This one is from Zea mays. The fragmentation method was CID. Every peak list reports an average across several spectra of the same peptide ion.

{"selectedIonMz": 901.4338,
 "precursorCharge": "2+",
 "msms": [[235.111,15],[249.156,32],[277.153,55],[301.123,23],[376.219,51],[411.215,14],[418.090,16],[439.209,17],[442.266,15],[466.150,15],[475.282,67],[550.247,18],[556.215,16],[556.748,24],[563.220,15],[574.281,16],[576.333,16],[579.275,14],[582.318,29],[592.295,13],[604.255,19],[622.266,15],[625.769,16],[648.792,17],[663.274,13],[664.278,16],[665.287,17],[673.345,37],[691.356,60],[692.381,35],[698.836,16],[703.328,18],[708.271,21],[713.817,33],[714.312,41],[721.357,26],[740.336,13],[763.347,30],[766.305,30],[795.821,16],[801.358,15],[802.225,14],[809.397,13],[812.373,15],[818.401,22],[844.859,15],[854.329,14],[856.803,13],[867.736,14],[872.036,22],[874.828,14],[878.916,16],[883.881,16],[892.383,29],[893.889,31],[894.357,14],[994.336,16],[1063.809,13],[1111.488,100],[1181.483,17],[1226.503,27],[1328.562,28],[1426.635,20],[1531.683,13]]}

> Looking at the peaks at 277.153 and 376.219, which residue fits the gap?
The difference is 99.066, which corresponds to valine (V), residue mass 99.068.

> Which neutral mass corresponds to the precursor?
1800.853 Da, where the mass equals 2 times (m/z − 1.00728).

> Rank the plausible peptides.
IYVVTDPSDDDPVNPR
Match confidence: 99%
Not ruled out: n/a

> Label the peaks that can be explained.
- y5, 582.32
- y7 +DD, 812.37
- y10 +PSD, 1111.49
- y11 +D, 1226.50
- y12²⁺ +T, 664.28
- y13 +V, 1426.64
- y13²⁺, 713.82
- y14²⁺ +V, 763.35
- y15²⁺ +Y, 844.86
- b2 +IY, 277.15
- b3 +V, 376.22
- b4 +V, 475.28
- b5 +T, 576.33
- b6 +D, 691.36
- b6-H2O, 673.35
- a2, 249.16
- y13²⁺ 13C, 714.31

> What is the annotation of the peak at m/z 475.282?
The peak at m/z 475.282 is the ion b4, which here means the first 4 residues (IYVV), charge 1+.

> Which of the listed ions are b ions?
b2, b3, b4, b5 and b6.